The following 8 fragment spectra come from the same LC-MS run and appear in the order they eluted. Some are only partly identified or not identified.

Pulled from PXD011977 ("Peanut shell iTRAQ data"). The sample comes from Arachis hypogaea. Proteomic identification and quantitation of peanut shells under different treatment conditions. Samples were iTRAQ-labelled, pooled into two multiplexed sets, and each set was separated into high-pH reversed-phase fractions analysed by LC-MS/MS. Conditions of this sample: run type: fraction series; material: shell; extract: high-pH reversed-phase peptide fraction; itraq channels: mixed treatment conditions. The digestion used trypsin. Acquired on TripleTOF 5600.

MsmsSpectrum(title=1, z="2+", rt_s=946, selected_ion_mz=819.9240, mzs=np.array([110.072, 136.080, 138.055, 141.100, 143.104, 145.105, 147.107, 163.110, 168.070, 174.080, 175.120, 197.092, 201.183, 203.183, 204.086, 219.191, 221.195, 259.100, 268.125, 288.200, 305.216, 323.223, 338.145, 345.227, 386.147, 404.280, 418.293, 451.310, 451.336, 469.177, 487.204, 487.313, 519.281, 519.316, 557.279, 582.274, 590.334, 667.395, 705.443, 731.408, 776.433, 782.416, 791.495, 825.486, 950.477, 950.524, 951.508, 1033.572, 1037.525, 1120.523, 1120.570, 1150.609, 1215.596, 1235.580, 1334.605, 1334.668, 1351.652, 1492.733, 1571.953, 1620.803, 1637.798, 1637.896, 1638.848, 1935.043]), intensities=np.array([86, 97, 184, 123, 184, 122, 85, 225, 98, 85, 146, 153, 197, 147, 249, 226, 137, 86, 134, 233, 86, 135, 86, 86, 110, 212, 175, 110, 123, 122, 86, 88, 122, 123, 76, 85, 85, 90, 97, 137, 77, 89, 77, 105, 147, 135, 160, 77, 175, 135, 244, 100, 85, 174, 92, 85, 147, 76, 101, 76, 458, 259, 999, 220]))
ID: (itraq8)-VDAWSSLLGAC(cam)R
Confidence: 70%
Alternatives: none
Assignments:
| m/z | ion |
|---|---|
| 175.120 | y1 |
| 404.280 | b1 |
| 519.316 | b2 |
| 590.334 | b3 |
| 776.433 | b4 |
| 950.477 | b6 |
| 1120.570 | y10 |
| 1235.580 | y11 |

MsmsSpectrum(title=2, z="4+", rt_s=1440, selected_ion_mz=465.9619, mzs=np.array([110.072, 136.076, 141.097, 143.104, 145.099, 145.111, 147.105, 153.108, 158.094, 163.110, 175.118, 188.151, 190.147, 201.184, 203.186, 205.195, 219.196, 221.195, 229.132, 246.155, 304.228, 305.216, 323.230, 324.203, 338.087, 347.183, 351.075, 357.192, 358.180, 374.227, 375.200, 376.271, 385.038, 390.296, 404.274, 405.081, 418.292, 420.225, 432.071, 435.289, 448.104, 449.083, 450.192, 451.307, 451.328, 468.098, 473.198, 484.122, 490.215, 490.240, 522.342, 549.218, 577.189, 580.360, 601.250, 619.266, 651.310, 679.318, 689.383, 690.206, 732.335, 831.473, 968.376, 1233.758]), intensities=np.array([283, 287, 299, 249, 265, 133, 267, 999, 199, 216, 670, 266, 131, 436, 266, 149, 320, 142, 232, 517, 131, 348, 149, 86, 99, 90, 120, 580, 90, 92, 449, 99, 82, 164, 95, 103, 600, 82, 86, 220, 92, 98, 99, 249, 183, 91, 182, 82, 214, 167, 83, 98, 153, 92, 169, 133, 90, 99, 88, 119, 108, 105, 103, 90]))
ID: none found

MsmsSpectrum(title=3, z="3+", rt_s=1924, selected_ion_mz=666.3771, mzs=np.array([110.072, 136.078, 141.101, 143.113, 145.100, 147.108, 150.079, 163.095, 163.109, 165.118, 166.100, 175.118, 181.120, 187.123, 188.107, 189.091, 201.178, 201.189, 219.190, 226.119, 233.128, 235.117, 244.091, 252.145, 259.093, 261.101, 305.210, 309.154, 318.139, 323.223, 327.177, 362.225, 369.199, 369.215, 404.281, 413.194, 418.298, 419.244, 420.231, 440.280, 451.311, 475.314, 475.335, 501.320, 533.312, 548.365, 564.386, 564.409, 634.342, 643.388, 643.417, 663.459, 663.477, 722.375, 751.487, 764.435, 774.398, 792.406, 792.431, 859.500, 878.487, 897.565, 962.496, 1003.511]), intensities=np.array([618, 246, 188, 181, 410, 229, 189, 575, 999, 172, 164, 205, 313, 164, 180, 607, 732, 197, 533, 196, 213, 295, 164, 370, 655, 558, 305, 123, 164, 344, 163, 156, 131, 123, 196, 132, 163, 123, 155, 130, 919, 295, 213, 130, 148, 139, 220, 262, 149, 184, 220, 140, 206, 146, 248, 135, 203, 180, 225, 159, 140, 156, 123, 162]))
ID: no peptide assigned

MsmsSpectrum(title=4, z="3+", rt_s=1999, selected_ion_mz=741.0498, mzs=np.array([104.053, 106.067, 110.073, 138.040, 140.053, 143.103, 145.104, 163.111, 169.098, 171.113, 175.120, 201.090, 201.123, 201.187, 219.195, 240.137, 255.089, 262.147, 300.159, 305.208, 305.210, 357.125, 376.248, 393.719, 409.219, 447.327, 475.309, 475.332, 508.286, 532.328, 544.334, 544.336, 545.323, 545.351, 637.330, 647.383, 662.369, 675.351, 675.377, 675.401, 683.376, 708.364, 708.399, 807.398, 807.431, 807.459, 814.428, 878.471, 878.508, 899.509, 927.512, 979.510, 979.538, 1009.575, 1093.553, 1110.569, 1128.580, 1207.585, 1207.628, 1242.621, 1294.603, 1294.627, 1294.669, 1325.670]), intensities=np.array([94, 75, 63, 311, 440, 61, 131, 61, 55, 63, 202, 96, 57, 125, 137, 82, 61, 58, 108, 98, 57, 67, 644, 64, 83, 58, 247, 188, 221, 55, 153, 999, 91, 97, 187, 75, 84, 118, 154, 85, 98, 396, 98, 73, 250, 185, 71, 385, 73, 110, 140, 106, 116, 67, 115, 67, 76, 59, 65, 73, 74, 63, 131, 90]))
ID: no confident match

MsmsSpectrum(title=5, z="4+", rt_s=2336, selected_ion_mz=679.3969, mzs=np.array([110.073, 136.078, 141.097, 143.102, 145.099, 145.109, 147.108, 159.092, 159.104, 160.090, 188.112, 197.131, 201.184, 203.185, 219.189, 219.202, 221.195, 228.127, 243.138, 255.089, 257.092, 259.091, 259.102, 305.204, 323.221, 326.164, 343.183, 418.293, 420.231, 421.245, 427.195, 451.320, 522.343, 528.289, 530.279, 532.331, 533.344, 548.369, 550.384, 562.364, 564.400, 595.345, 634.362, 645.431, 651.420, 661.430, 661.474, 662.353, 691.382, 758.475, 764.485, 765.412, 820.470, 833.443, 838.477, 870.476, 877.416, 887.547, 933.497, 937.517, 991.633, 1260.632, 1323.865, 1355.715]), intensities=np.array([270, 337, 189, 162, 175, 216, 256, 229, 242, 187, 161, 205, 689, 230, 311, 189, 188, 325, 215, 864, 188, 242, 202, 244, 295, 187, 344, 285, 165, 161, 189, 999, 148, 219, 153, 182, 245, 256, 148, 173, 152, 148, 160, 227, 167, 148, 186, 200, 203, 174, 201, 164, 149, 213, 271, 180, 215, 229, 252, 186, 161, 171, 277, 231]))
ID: no reliable match

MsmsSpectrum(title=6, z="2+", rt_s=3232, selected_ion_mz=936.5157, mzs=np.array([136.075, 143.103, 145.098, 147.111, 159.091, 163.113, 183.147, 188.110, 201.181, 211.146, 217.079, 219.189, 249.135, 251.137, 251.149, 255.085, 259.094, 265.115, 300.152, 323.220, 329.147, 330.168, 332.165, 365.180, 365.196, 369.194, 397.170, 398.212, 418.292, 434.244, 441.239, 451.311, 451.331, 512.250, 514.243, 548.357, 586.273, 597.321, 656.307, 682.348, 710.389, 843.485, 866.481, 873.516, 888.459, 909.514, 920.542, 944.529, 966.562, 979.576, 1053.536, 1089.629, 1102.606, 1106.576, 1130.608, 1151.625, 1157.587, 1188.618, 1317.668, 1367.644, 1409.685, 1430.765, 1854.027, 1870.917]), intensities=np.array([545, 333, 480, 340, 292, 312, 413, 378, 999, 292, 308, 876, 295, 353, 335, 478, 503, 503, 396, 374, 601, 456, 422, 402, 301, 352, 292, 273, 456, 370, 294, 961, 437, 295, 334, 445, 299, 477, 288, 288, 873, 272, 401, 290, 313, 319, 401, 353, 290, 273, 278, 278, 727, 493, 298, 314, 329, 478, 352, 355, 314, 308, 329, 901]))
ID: unknown

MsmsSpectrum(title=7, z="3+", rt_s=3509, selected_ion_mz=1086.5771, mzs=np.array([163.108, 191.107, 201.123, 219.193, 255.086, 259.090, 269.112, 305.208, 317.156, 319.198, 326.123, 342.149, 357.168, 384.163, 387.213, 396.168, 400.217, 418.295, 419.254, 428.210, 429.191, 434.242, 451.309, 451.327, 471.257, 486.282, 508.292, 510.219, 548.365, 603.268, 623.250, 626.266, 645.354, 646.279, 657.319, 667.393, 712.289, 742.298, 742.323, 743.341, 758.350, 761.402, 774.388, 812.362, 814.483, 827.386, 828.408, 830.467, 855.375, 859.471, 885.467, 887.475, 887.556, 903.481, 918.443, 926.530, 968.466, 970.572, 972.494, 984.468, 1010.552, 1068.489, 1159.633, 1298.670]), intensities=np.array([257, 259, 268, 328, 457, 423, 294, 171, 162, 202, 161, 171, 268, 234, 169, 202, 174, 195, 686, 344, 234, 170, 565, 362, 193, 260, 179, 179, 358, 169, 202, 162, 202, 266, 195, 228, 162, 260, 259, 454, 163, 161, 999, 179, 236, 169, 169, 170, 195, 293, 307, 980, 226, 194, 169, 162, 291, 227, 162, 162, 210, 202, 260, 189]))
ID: (itraq8)-FQEQIYC(cam)LPPFLQSMALSDHPK(itraq8)
Confidence: 30%
Alternatives: (itraq8)-DC(cam)K(itraq8)NC(cam)GQVPSLGQLPSLQHLEIR - 10%
Different peptides fit this precursor.
Assignments (best match):
| m/z | ion |
|---|---|
| 451.327 | y1 |
| 548.365 | y2 |
| 645.354 | y9^2+ |
| 887.475 | y5 |

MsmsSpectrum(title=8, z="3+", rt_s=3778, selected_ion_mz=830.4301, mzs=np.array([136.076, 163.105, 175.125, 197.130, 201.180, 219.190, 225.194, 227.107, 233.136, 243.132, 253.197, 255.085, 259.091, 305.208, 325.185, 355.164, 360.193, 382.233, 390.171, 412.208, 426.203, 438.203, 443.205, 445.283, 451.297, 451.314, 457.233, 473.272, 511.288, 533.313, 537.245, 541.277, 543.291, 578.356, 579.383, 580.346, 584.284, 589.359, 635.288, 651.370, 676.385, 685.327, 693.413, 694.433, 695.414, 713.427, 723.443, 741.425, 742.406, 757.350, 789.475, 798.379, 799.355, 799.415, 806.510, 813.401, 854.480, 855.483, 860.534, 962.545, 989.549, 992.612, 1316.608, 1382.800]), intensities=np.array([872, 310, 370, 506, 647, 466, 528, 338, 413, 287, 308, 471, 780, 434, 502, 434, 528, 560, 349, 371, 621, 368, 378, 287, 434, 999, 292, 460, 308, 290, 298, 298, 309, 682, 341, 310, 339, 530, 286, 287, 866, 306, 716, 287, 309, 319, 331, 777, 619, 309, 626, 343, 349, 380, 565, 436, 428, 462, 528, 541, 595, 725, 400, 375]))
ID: (itraq8)-SSSMTPYEEALEALSSLITR
Confidence: 70%
Alternatives: none
Assignments:
| m/z | ion |
|---|---|
| 136.076 | immonium Y |
| 305.208 | whole tag |
| 589.359 | y5 |
| 676.385 | y6 |
| 789.475 | y7 |
| 798.379 | b5 |
| 860.534 | y8 |
| 989.549 | y9 |
| 1316.608 | b9 |